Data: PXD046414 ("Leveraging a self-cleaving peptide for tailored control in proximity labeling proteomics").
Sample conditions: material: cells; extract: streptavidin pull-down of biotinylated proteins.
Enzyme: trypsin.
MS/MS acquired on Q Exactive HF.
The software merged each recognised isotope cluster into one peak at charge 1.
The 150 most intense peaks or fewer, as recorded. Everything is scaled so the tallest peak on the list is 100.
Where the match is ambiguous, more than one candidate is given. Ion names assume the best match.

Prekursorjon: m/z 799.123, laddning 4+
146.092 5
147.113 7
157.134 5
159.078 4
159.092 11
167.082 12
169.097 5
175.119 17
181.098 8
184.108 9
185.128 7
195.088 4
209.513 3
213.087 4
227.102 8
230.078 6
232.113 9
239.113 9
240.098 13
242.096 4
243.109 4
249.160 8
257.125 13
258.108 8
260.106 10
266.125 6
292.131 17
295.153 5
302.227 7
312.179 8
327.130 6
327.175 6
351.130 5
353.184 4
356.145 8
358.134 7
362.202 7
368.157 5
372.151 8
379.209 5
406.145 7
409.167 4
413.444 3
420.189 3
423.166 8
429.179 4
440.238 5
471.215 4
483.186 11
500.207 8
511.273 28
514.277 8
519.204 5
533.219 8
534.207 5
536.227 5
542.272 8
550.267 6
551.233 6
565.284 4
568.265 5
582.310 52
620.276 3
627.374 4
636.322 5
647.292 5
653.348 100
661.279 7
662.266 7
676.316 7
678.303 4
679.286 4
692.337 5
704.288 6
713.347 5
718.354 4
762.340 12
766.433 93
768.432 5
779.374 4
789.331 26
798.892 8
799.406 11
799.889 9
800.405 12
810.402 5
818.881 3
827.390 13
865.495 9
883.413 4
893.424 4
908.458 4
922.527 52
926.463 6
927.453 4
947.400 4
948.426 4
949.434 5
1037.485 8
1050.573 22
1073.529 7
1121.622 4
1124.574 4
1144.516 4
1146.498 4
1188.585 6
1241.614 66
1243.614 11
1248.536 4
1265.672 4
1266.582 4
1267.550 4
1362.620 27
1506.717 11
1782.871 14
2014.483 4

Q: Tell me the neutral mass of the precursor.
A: Taking the proton mass 1.00728 off the m/z and then multiplying by 4 gives 3192.463 Da.

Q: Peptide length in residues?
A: Residue count: 28.

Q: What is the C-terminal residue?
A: R, that is, arginine.

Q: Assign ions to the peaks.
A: IA-CO internal at 157.134, SA internal at 159.078, W immonium at 159.092, y1 at 175.119, IA internal at 185.128, PE internal at 227.102, a2 at 232.113, b2-H2O at 242.096, QQ internal at 257.125, b2 at 260.106, QH internal at 266.125, YQ internal at 292.131, y2-NH3 at 295.153, y2 at 312.179, y6 2+ at 327.175, PEE internal at 356.145, b3-NH3 at 406.145, YQQ internal at 420.189, b3 at 423.166, y3 at 440.238, y4 at 511.273, b4-H2O at 533.219, b4-NH3 at 534.207, b4 at 551.233, y5-NH3 at 565.284, y5 at 582.310, y6-NH3 at 636.322, y6 at 653.348, b5-H2O at 661.279, b5-NH3 at 662.266, b5 at 679.286, y7 at 766.433, b6-H2O at 789.331, y8 at 865.495, y9 at 922.527, y18-NH3 2+ at 926.463, y10 at 1050.573, y11 at 1121.622, y13 at 1265.672

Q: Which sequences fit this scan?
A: QMYQQQPEEYKDWSSGSAQGVIAAAQHR
Estimated confidence: 99%